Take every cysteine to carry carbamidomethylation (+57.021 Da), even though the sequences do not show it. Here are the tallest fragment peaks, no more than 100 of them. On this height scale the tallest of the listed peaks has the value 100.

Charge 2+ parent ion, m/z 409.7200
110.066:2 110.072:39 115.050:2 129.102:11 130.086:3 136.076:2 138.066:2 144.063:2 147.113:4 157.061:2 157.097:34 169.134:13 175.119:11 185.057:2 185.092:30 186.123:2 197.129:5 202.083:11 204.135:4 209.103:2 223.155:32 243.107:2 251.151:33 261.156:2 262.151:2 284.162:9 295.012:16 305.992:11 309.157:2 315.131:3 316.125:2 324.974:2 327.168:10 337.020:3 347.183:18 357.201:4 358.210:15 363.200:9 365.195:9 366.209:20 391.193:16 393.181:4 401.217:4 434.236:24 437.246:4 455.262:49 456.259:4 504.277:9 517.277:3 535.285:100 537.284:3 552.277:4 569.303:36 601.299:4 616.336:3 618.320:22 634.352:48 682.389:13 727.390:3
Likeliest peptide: SPVTATSR
Probability correct: 99%
Runners-up: none
Molecular formula: C33H59N11O13
Calculated monoisotopic mass: 817.4294 Da
Error: -4.8 ppm
Bond coverage: 7 of 7
Protein match: Jupiter microtubule associated homolog 2 (JPT2, Q9H910)
Taxon: Homo sapiens
Precursor neutral mass: 817.425 Da
Stretches of unproven order: none
Peak annotations: 157.10 = a2, 169.13 = internal-PV-CO, 175.12 = y1, 185.09 = b2, 197.13 = internal-PV, 262.15 = y2, 284.16 = b3, 357.20 = y7-H2O^2+, 363.20 = y3, 366.21 = y7^2+, 434.24 = y4, 517.28 = y5-H2O, 535.29 = y5, 616.34 = y6-H2O, 634.35 = y6

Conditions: Organism(s): Homo sapiens. Precursors were fragmented using HCD.